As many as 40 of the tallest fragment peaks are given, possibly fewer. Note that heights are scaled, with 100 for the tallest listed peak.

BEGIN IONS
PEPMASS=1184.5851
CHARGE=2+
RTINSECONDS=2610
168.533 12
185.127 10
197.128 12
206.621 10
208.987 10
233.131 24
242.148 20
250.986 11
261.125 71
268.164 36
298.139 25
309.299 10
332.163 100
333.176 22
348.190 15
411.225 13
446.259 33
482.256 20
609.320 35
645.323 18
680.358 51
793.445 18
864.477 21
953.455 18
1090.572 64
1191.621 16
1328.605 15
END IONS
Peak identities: y3 (333.18), y4 (446.26), y5 (609.32), y6 (680.36), y7 (793.45), y8 (864.48), y10 (1090.57), y11 (1191.62), b2 (261.13), b3 (332.16), y18-H2O²⁺ (953.46), b2-CH4SO (197.13), b3-CH4SO (268.16), a2 (233.13), LA internal (185.13), LQ internal (242.15), PEA internal (298.14), IAY internal (348.19), PEAI internal (411.23), PEAIA internal (482.26), PEAIAY internal (645.32)
Peptide call: M[Oxidation]LALQGITM[Oxidation]DATPEAIAYLADK
Probability: 90%
Mass error: -6.1 ppm; Share of listed intensity explained: 90%; Backbone bonds with an ion: 10 of 21; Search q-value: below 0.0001; Source protein: Chaperone protein ClpB (clpB, A5FED1); Protein's organism: Flavobacterium johnsoniae; Residues whose order the peaks leave open: M1-L2, L4-A11, P13-E14, A20-K22

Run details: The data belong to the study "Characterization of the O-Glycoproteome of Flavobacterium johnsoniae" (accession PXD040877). Origin (species): Flavobacterium johnsoniae UW101. Conditions of this sample: strain: UW101; material: soluble fraction; extract: SDS-PAGE gel bands, trypsin digest. Enzyme: trypsin. The data come from Orbitrap Fusion Lumos.